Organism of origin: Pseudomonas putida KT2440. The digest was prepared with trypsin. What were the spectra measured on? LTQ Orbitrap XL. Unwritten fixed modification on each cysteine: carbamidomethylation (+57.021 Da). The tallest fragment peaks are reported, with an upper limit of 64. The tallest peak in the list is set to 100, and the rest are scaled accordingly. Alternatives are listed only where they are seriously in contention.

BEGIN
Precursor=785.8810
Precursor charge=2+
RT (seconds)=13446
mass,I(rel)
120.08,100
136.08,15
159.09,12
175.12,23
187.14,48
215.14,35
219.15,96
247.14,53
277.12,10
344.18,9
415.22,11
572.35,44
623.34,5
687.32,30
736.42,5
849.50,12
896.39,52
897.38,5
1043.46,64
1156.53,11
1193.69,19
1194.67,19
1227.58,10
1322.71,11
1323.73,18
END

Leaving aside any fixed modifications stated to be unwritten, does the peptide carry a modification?
No, none to report.

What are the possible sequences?
TLEALFGCDLFER
Match confidence: confident

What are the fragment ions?
175.12 is y1, 896.39 is y7, 1043.46 is y8, 1227.58 is y10, 215.14 is b2, 344.18 is b3, 415.22 is b4, 187.14 is a2, 277.12 is FE internal, 120.08 is imm. F